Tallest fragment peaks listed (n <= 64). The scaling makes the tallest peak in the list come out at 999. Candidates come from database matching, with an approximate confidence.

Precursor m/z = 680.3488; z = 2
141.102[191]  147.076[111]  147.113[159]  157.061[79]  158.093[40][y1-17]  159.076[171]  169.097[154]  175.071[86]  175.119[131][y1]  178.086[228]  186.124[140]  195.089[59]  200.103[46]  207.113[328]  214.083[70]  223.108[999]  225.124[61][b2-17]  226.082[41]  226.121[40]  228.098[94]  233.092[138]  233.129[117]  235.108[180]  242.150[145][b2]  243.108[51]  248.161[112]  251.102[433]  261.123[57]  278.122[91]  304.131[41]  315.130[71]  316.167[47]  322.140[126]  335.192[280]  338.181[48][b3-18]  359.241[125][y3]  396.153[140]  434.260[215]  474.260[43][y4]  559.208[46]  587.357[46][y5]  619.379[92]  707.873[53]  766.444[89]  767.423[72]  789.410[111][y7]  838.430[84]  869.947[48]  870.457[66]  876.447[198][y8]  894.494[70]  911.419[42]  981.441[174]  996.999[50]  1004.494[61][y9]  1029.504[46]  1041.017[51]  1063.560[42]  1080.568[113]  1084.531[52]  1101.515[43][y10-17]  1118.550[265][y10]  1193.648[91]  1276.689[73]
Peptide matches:
  LQNQSSDLDLAR, 0.99
Molecular formula: C55H94N18O22
Calculated mass: 1358.6790 Da
Share of listed intensity explained: 17%
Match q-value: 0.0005
Organism: Cupriavidus metallidurans
Observed mass: 1358.683 Da
Stretches of unproven order: L1-Q2, S6-D7, L10-A11

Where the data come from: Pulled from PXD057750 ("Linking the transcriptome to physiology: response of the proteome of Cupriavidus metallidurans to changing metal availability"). This sample is of Cupriavidus metallidurans CH34 origin. Conditions of this sample: medium: Tris-buffered mineral salt medium with sodium gluconate. Digestion protease: trypsin. Instrument: Orbitrap Exploris 480, HCD.